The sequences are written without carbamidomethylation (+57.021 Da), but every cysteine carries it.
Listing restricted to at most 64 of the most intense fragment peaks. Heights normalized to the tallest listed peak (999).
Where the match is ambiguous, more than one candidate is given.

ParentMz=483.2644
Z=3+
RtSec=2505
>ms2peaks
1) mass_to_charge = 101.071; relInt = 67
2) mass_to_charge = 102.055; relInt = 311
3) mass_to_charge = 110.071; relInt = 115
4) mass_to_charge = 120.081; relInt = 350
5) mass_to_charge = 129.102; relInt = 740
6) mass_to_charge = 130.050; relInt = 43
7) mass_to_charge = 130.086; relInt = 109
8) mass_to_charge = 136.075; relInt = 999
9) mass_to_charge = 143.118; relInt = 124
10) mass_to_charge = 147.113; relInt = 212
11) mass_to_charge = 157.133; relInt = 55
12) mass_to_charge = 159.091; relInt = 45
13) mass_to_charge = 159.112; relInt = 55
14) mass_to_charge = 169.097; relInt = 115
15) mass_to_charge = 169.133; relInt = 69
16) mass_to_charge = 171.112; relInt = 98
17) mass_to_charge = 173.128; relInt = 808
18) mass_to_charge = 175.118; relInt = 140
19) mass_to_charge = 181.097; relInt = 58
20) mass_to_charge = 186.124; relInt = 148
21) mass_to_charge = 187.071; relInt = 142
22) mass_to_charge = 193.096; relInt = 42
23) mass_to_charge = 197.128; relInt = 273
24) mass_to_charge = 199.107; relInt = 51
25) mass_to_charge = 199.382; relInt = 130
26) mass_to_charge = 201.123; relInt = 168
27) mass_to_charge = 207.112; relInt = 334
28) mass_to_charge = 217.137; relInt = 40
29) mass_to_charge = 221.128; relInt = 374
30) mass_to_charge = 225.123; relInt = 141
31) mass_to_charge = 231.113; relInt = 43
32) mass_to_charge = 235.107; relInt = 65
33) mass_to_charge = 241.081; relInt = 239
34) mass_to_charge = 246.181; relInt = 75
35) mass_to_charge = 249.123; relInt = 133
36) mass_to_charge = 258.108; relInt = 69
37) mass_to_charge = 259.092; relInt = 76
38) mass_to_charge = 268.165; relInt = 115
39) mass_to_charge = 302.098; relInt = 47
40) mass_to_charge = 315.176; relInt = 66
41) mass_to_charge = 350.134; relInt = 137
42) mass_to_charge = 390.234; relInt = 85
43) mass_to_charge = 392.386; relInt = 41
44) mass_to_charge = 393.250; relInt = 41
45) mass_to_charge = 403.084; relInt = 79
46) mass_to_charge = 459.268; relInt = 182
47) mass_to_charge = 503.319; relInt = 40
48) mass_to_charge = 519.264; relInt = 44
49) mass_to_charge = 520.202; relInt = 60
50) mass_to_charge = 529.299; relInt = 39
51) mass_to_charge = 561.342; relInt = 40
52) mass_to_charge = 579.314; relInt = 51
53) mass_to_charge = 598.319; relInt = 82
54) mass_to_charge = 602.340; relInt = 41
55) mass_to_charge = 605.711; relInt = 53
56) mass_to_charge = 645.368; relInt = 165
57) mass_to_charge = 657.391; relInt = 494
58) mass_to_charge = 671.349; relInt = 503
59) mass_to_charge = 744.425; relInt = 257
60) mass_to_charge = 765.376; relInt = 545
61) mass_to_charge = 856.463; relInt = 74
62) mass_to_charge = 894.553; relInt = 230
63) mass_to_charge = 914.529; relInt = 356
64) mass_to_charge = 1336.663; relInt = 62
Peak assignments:
- 136.075: imm(Y)
- 129.102: y1-H2O+
- 657.391: y6+
- 914.529: y9+
- 207.112: a2+
- 744.425: y7+
- 147.113: y1+
- 350.134: b3+
- 268.165: int(PGL)
- 130.086: y1-NH3+
- 390.234: y3+
- 258.108: int(ADA)
- 235.107: b2+
- 503.319: y4+
Possible sequences: {"YADAIGLSPGLKDK": "99%"}
PTMs: none | Elemental formula: C65H106N16O21 | Monoisotopic mass: 1446.7718 Da | Error: -0.3 ppm | Intensity explained: 37% | Backbone bonds with an ion: 8 of 13 | Source protein: Glutamate dehydrogenase (G4LYZ1) | Location: 264-277 | Neutral mass: 1446.771 Da

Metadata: The origin of the sample is Schistosoma mansoni. The sample: material: esophageal fragment of adult worm; time: adult, 45 days after mouse infection. Cleavage enzyme: trypsin. The instrument was Q Exactive HF.